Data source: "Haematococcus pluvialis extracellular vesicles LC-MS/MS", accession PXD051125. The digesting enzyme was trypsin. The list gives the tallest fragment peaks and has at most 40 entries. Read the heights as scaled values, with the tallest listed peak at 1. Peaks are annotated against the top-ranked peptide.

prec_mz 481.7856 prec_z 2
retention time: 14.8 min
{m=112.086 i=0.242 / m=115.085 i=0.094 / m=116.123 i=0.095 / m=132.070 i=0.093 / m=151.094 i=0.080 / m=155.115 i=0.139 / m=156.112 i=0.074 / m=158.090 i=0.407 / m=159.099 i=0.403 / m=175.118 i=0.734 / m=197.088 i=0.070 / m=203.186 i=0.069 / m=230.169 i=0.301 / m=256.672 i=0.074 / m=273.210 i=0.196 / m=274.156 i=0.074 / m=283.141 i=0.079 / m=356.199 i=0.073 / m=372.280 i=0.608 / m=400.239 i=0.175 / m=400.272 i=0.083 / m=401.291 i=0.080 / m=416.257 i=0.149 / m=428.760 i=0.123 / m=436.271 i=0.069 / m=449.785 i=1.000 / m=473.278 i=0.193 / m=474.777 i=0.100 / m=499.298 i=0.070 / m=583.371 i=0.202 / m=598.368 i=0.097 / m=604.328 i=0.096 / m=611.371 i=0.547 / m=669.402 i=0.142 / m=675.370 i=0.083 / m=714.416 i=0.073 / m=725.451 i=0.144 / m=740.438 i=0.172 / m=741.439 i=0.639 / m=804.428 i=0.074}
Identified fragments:
ion	m/z
y1+	175.12
y4+	416.26
b2+	400.27
b4+	604.33
b5+	675.37
y1-NH3+	158.09
y5-CH4SO+	499.30
b5-CH4SO+	611.37
a1+	273.21
a2+	372.28
precursor-CH4SO++	449.79
imm. R-NH3	112.09
intact tag	230.17
Top candidate: (+229.16)-AVM(+15.99)GAIR
Confidence: 0.98
Modifications: a TMT 6/10/11-plex tag on the N-terminus and oxidation on M3
Chemical formula: C38[13C]4H76N11[15N]O11S
Theoretical neutral mass: 961.5582 Da
Mass error: -1.6 ppm